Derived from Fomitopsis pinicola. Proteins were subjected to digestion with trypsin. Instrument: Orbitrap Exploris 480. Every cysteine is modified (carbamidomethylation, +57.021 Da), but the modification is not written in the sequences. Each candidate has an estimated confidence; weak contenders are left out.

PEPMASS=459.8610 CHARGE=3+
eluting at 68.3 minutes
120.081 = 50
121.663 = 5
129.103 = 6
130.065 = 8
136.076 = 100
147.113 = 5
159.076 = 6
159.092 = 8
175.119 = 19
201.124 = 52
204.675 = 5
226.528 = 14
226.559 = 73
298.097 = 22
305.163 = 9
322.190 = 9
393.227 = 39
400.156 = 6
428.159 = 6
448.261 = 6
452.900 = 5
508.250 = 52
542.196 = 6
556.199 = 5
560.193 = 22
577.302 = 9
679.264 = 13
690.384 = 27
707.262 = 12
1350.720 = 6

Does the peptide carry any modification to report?
No modification to report.

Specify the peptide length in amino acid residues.
10 amino acid residues.

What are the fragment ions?
175.119 -> y1 +R, 322.190 -> y2 +F, 393.227 -> y3 +A, 508.250 -> y4 +D, 298.097 -> b2 +CH, 560.193 -> b4 +FD, 707.262 -> b5 +F, 305.163 -> y2-NH3, 679.264 -> a5, 120.081 -> imm. F, 136.076 -> imm. Y

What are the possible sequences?
CHFDFYDAFR (prob. 99%)

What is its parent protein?
Glycoside hydrolase family 92 protein (FOMPIDRAFT_131733, S8G2M2, Fomitopsis schrenkii), residues 790 to 799.

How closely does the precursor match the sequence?
Error in ppm: +0.3 (calculated m/z 459.8609).

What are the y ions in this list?
y1, y2, y3 and y4.

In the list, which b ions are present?
b2, b4 and b5.